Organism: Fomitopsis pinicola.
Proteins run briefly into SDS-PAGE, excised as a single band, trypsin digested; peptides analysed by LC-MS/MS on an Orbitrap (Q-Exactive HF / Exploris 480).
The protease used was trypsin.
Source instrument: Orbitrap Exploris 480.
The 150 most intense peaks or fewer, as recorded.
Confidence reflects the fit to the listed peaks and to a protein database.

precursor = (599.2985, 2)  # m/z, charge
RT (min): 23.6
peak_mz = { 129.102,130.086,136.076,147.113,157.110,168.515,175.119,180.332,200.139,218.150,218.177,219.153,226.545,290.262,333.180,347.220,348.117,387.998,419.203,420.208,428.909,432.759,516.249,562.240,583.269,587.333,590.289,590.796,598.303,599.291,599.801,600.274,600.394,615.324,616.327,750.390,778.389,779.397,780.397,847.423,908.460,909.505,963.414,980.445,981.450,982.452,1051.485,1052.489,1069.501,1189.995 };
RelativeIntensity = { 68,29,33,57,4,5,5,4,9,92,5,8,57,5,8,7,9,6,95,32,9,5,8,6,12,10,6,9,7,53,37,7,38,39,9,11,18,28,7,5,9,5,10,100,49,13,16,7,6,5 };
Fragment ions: y1 +K 147.113 | y2 +A 218.150 | y3 +D 333.180 | y5 +YS 583.269 | y7 +PV 779.397 | b3 +RFD 419.203 | b5 +PV 615.324 | b6 +Y 778.389 | b8 +SD 980.445 | b9 +A 1051.485 | y1-H2O 129.102 | y1-NH3 130.086 | y2-H2O 200.139 | b8-NH3 963.414 | a5 587.333 | a6 750.390 | prec-H2O 2+ 590.289 | Y immonium 136.076 | y2 isotope 219.153 | b3 isotope 420.208 | prec-H2O 2+ isotope 590.796 | b5 isotope 616.327 | y7 isotope 780.397 | b8 isotope 981.450 | b8 2nd isotope 982.452 | b9 isotope 1052.489
Shortlist: {"RFDPVYSDAK": 0.99}
Modifications: none
Chemical formula: C54H80N14O17
Theoretical neutral mass: 1196.5826 Da
Mass error: -0.1 ppm
Intensity explained: 72%
Bond coverage: 6 of 9
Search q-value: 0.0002
Source protein: NAD-binding protein (FOMPIDRAFT_148670, S8FSR0)
Neutral mass: 1196.582 Da